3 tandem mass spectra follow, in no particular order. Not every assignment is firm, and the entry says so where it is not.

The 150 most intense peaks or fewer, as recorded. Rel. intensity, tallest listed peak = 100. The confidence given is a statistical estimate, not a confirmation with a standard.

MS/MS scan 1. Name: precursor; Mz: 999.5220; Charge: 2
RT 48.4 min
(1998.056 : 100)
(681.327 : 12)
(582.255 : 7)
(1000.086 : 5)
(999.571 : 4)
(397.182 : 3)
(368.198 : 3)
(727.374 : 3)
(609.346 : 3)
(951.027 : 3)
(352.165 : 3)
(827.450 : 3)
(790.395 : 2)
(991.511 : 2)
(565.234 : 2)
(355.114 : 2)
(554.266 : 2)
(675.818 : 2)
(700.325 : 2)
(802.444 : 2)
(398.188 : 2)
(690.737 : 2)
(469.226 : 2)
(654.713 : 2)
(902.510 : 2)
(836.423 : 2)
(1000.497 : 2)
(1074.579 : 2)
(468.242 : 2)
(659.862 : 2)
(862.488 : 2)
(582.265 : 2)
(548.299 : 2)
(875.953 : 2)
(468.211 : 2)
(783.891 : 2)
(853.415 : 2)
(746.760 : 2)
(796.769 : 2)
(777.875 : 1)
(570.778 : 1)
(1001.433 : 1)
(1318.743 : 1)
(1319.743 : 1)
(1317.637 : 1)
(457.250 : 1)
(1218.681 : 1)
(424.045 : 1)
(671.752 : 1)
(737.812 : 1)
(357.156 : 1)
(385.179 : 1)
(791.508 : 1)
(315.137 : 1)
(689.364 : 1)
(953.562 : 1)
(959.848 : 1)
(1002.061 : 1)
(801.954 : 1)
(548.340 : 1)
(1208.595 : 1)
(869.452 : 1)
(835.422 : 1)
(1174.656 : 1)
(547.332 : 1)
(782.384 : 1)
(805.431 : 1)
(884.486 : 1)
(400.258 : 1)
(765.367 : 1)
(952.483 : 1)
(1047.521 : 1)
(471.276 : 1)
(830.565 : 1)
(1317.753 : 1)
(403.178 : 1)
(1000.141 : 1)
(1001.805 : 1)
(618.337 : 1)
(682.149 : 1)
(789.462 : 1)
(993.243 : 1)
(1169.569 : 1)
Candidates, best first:
  IN[Ammonia-loss]GEANVTAVNAAKDFGVPK: 0.25
  INGEAN[Ammonia-loss]VTAVNAAKDFGVPK: 0.05
Observed mass: 1997.029 Da
Peaks accounted for, taking the likeliest candidate:
b7	681.327
b6	582.255
b6-NH3	565.234
b5	468.211
b9	853.415
b13	1208.595
y5	547.332
y4	400.258
b10	952.483

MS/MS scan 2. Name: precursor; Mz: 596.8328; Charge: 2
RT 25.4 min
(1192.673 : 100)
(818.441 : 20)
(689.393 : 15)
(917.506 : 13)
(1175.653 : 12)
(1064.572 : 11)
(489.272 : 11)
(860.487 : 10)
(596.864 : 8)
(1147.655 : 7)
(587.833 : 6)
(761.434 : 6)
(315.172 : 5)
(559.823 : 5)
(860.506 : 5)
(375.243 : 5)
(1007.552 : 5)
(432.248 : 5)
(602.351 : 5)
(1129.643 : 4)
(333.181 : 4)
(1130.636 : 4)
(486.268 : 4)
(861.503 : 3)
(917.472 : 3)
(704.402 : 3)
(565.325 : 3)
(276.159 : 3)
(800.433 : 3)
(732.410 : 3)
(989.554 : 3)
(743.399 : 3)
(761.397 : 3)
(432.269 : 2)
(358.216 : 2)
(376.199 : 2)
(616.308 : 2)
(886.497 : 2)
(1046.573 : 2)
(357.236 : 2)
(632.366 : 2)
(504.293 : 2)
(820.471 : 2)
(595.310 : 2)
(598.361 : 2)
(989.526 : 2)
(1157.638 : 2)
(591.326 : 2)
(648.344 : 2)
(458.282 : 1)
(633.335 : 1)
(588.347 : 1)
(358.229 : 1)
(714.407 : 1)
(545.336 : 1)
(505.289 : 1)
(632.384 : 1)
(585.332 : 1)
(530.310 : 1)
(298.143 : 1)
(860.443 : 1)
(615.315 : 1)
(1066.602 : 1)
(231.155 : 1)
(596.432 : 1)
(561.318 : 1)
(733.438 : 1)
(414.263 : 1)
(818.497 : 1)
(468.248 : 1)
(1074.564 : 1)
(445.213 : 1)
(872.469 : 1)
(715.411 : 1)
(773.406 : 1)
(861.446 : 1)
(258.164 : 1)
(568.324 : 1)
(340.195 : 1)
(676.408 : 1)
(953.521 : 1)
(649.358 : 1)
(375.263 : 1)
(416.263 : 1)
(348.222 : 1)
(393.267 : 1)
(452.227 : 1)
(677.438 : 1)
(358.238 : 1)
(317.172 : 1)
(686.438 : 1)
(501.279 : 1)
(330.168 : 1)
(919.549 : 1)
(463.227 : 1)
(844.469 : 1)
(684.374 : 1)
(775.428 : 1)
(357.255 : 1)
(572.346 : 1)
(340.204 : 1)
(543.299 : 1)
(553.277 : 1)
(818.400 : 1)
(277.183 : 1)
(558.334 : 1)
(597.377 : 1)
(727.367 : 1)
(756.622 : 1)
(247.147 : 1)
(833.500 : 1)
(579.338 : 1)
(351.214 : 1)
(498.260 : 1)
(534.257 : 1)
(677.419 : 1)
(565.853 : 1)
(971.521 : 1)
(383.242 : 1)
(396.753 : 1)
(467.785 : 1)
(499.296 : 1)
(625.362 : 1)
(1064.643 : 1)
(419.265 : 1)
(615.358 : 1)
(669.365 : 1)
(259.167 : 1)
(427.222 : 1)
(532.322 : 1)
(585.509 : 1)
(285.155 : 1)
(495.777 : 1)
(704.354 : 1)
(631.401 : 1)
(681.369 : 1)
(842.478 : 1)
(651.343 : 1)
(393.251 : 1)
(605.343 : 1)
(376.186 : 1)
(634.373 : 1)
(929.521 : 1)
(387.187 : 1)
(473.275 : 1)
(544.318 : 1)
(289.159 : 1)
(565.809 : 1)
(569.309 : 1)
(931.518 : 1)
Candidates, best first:
  KFVESLGVE[Carbamidomethyl]K: 0.70
  KFVESLGVEK[Carbamidomethyl]: 0.05
Observed mass: 1191.651 Da
Peaks accounted for, taking the likeliest candidate:
precursor	1192.673
y7	818.441
y6	689.393
y8	917.506
y9	1064.572
y4	489.272
b8	860.487
precursor-H2O++	587.833
b7	761.434
y2-H2O	315.172
b3	375.243
y3	432.248
y5	602.351
y2	333.181
b4-H2O	486.268
b6	704.402
y7-H2O	800.433
b7-H2O	743.399
b3-NH3	358.216
b9	1046.573
b3-H2O	357.236
b4	504.293
b5	591.326
y5-NH3	585.332
b2-H2O	258.164
a6	676.408
int ESL	330.168
int FVES	463.227
b8-H2O	842.478

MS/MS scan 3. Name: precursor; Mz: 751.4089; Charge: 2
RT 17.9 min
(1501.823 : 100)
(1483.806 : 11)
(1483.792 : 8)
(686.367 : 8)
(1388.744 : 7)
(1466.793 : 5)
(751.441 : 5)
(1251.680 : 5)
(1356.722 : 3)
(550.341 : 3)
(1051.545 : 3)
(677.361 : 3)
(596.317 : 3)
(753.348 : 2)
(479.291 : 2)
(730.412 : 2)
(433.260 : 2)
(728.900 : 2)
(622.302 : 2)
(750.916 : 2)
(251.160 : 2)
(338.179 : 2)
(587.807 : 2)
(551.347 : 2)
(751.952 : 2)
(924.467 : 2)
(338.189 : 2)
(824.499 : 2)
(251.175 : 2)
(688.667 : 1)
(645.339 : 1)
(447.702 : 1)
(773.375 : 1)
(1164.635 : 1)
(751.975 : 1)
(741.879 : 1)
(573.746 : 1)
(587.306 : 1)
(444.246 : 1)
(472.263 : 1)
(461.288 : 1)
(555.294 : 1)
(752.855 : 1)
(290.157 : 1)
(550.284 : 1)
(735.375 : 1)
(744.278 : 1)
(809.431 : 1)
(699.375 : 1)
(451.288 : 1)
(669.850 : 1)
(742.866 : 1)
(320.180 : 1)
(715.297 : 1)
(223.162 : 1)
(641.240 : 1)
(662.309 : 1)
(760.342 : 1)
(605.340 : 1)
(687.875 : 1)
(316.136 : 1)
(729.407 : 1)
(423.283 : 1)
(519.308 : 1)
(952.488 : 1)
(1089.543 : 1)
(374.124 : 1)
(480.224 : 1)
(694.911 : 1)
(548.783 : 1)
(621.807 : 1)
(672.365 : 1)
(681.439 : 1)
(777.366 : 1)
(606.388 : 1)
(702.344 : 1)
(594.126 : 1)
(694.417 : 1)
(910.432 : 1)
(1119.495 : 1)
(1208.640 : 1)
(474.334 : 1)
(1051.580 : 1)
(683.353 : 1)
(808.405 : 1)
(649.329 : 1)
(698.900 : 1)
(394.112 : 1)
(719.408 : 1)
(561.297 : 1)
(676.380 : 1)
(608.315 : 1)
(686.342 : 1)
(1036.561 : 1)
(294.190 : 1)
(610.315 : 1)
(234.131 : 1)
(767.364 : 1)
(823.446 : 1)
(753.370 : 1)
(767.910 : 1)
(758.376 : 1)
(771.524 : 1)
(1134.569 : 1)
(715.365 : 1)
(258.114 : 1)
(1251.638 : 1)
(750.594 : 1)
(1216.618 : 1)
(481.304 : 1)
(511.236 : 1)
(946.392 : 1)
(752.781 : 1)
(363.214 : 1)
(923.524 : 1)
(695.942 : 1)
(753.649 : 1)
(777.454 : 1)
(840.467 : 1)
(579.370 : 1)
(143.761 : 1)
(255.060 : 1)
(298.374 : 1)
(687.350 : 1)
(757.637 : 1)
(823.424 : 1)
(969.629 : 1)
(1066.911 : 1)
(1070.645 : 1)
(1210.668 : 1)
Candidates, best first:
  LHSIKDEEAK[Carbamidomethyl]FK: 0.35
Observed mass: 1500.803 Da
Peaks accounted for:
y11	1388.744
y10	1251.680
y4	550.341
y8	1051.545
b6-NH3	677.361
b10-NH3++	596.317
y3	479.291
b4-H2O	433.260
b3	338.179
y4 iso1	551.347
y9	1164.635
y3-H2O	461.288
b11-NH3++	669.850
b3-H2O	320.180
b8	952.488
b10	1208.640
b6-H2O	676.380
y11-NH3++	686.342
b7	823.446
b5	579.370

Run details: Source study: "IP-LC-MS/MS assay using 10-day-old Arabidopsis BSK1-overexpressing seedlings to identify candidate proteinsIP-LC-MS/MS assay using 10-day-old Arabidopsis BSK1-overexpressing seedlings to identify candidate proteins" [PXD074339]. Species: Arabidopsis thaliana. The peptides result from digestion with trypsin. The spectra come from timsTOF Pro, and fragmentation was by CID.